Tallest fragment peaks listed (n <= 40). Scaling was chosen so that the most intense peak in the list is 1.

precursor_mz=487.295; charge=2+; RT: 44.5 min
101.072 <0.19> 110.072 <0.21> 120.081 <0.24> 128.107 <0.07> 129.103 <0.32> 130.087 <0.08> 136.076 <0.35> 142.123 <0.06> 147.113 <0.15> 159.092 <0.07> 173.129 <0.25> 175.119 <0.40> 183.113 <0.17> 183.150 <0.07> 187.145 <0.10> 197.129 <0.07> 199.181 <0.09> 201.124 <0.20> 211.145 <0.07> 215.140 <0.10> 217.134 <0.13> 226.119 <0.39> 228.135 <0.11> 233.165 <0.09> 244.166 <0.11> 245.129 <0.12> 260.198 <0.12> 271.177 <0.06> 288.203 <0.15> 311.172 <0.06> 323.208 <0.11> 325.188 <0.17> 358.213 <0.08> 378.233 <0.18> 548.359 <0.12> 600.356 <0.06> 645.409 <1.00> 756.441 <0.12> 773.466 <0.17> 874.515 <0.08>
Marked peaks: imm Q 101.072; imm F 120.081; a(2) 173.129; y(1) 175.119; b(2)-H2O 183.113; b(2) 201.124; int PF-CO 217.134; int QP 226.119; int PF 245.129; y(2)-NH3 271.177; y(2) 288.203; b(3)-H2O 311.172; y(5) 2+ 323.208; int PFI 358.213; y(4) 548.359; y(5) 645.409; y(6)-NH3 756.441; y(6) 773.466; y(7) 874.515
Match: VTQPFILR
Probability correct: 99%
Alternative assignments: n/a
PTMs: none; Monoisotopic mass: 972.5757 Da; Matched intensity: 60%; Bonds covered: 6 of 7; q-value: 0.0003; Source protein: E1A-binding protein p400 (EP400, Q96L91); Protein positions: 1299-1306; Precursor neutral mass: 972.575 Da

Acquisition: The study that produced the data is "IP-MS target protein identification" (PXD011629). Sample conditions: material: SDS-PAGE gel band of immunoprecipitate; treatment: immunoprecipitation with monoclonal antibody; extract: antibody pull-down, in-gel digest. enzyme=trypsin. Acquired with HCD fragmentation.